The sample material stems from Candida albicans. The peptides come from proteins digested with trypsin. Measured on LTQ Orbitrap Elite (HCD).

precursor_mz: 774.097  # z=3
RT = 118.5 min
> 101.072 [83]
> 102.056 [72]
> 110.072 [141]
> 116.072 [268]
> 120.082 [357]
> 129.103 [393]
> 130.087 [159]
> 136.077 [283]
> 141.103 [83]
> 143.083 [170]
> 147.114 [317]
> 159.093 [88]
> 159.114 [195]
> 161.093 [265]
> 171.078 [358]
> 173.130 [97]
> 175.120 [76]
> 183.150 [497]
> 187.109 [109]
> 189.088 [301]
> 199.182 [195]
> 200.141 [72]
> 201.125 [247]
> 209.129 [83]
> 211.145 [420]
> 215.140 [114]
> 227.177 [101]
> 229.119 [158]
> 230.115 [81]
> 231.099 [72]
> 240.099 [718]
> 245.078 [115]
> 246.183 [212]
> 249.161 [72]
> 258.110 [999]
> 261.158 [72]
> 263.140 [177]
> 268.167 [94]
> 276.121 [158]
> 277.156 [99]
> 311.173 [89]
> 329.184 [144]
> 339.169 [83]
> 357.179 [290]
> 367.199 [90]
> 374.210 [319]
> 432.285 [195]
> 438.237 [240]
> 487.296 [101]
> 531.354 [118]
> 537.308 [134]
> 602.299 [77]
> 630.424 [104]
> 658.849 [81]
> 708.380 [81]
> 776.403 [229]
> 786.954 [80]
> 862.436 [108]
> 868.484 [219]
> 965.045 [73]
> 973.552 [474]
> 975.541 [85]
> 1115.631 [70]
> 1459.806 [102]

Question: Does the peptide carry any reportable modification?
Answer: No modifications to list.

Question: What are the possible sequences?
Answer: STSVPIYLTDKENEIVVSVVK (confidence 99%)

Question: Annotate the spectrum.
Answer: 258.110 b3-H2O, 183.150 int PI-CO, 973.552 y17++, 211.145 int PI, 129.103 y1-H2O, 171.078 b2-H2O, 374.210 int PIY, 147.114 y1, 189.088 b2, 357.179 b4-H2O, 136.077 imm(Y), 161.093 a2, 868.484 y15++, 246.183 y2, 159.114 int SV-CO, 432.285 y4, 130.087 y1-NH3, 276.121 b3, 531.354 y5, 215.140 int LT, 187.109 int SV, 630.424 y6, 1459.806 y13, 487.296 int PIYL, 277.156 int IY, 173.130 y3++, 658.849 b12-H2O++, 786.954 y14++, 965.045 y17-NH3++, 249.161 int IY-CO, 102.056 imm(E), 1115.631 y10